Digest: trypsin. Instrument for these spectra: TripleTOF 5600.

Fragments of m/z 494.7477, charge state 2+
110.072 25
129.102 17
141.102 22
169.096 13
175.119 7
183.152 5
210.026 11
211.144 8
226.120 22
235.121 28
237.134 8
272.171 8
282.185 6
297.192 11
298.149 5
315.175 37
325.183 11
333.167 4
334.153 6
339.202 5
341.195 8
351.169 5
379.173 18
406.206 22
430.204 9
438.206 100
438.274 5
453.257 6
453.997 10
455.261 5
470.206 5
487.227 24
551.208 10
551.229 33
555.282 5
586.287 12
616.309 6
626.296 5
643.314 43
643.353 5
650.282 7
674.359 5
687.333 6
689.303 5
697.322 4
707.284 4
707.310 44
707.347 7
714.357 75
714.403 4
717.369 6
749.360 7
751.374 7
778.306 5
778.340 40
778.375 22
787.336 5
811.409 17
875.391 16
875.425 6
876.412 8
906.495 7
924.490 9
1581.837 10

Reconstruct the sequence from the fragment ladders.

Precursor record: m/z 494.7477 | charge 2+ | neutral mass 987.481 Da.

y ions read from the C-terminal end; the starting point is water plus a proton (19.018):
y1 175.119: +156.101 = R
y3 379.173: +204.054 = tentatively G + M(+15.99), order unknown
y5 551.229: +172.056 = tentatively D + G, order unknown
y6 650.282: +99.053 = V
y7 707.310: +57.028 = G
y8 778.340: +71.030 = A
y9 875.391: +97.051 = P
Delta mass, final y ion to intact peptide (MH+): 113.10 = L/I

b ladder (N-terminus first), start = proton (1.007):
b2 211.144: +210.137 = tentatively L/I + P, order unknown
b3 282.185: +71.041 = A
b4 339.202: +57.017 = G
b5 438.274: +99.072 = V

That gives LPAGV[gap 172.056][gap 204.054]R; these steps do not settle the rest. Mass does not tell L from I, so L stands for either.

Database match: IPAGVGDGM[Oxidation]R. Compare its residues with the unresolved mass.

172.056 Da is GD, whose residues add up to 172.048.
204.054 Da is GM[Oxidation], whose residues add up to 204.057.
Whole peptide: calculated 987.481 Da, measured 987.481.

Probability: 99%
Fragment matches:
438.206  y9++
714.357  y8-CH4SO
707.310  y7
643.314  y7-CH4SO
778.340  y8
315.175  y3-CH4SO
551.229  y5
487.227  y5-CH4SO
226.120  internal PAG
406.206  y9-CH4SO++
379.173  y3
811.409  y9-CH4SO
875.391  y9
430.204  y4-CH4SO
211.144  b2
175.119  y1
650.282  y6
282.185  b3
183.152  a2
689.303  y7-H2O
438.274  b5
339.202  b4